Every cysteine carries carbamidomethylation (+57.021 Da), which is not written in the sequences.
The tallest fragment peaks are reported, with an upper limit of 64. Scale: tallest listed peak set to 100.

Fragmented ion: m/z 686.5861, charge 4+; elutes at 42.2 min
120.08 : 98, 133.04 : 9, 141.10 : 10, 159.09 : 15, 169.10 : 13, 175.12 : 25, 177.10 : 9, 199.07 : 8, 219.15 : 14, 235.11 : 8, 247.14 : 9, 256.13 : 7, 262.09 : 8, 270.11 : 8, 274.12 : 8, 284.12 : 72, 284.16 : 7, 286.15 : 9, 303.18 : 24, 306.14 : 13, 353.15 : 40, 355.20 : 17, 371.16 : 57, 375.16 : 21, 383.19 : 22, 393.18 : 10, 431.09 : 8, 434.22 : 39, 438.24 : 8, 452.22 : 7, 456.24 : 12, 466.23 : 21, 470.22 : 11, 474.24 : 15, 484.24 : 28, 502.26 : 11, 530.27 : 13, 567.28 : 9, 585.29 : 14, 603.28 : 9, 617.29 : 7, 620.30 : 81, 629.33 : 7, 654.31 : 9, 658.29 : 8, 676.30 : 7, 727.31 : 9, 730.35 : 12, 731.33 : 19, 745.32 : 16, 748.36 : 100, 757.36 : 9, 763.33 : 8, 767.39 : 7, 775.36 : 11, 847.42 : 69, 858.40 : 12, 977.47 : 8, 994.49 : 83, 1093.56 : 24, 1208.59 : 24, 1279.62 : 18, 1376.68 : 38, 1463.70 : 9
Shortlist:
1. ESATITCLVTGFSPADVFVQWMQR	confident, 99%
Monoisotopic mass: 2742.3146 Da
Mass error: +0.3 ppm
Bond coverage: 14 of 23
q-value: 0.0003
Precursor neutral mass: 2742.315 Da
Marked peaks:
120.08 : 98 [immonium F], 133.04 : 9 [immonium C(cam)], 141.10 : 10 [int(PA-CO)], 159.09 : 15 [immonium W], 169.10 : 13 [int(PA)], 175.12 : 25 [y1], 177.10 : 9 [?], 199.07 : 8 [b2-H2O], 219.15 : 14 [int(VF-CO)], 235.11 : 8 [int(FS)], 247.14 : 9 [int(VF)], 256.13 : 7 [int(SPA)], 262.09 : 8 [int(TC)], 270.11 : 8 [b3-H2O], 274.12 : 8 [int(CL)], 284.12 : 72 [int(PAD)], 284.16 : 7 [?], 286.15 : 9 [y2-NH3], 303.18 : 24 [y2], 306.14 : 13 [int(TGF)], 353.15 : 40 [?], 355.20 : 17 [?], 371.16 : 57 [b4-H2O], 375.16 : 21 [?], 383.19 : 22 [int(PADV)], 393.18 : 10 [int(TGFS)], 431.09 : 8 [?], 434.22 : 39 [y3], 438.24 : 8 [?], 452.22 : 7 [?], 456.24 : 12 [?], 466.23 : 21 [?], 470.22 : 11 [?], 474.24 : 15 [int(TCLV)], 484.24 : 28 [b5-H2O], 502.26 : 11 [b5], 530.27 : 13 [int(PADVF)], 567.28 : 9 [?], 585.29 : 14 [b6-H2O], 603.28 : 9 [?], 617.29 : 7 [?], 620.30 : 81 [y4], 629.33 : 7 [int(PADVFV)], 654.31 : 9 [?], 658.29 : 8 [?], 676.30 : 7 [?], 727.31 : 9 [?], 730.35 : 12 [?], 731.33 : 19 [y5-NH3], 745.32 : 16 [b7-H2O], 748.36 : 100 [y5], 757.36 : 9 [?], 763.33 : 8 [b7], 767.39 : 7 [?], 775.36 : 11 [?], 847.42 : 69 [y6], 858.40 : 12 [b8-H2O], 977.47 : 8 [y7-NH3], 994.49 : 83 [y7], 1093.56 : 24 [y8], 1208.59 : 24 [y9], 1279.62 : 18 [y10], 1376.68 : 38 [y11], 1463.70 : 9 [y12]

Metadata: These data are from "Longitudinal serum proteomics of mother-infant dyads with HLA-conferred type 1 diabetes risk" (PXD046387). Sample: Homo sapiens. Conditions of this sample: material: serum; clinical group: HLA-conferred type 1 diabetes risk. The proteins had been digested by trypsin. Data were collected with HCD fragmentation on Q Exactive HF.